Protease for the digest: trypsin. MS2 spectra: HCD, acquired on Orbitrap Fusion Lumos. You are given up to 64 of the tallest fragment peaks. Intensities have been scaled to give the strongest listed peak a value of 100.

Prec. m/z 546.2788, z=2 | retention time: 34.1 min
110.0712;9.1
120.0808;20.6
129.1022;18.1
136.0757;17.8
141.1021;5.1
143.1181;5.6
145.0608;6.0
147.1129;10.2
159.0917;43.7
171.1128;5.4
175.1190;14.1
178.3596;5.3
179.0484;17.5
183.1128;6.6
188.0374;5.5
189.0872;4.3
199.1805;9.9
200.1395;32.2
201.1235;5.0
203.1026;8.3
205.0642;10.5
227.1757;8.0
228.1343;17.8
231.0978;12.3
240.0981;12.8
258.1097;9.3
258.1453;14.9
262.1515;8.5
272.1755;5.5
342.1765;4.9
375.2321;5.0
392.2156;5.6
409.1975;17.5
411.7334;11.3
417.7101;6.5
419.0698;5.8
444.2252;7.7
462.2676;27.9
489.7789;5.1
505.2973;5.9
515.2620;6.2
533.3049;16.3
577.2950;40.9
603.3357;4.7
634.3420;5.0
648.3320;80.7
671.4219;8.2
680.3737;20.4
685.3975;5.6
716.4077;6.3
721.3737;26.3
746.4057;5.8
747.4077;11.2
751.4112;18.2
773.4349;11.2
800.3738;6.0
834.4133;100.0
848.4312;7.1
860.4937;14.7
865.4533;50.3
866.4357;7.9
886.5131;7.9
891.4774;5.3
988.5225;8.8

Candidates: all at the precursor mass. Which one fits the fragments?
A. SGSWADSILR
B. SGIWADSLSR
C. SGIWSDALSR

Option B. Count of matched b and y ions: 3 for A, 12 for B and 9 for C.

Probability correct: 0.99
Peak assignments: 175.1190 [y1]; 262.1515 [y2]; 375.2321 [y3]; 462.2676 [y4]; 577.2950 [y5]; 648.3320 [y6]; 834.4133 [y7]; 417.7101 [y7++]; 145.0608 [b2]; 258.1453 [b3]; 444.2252 [b4]; 515.2620 [b5]; 409.1975 [y7-NH3++]; 143.1181 [internal GI-CO]; 171.1128 [internal GI]; 183.1128 [internal SL-H2O]; 201.1235 [internal SL]; 159.0917 [immonium W]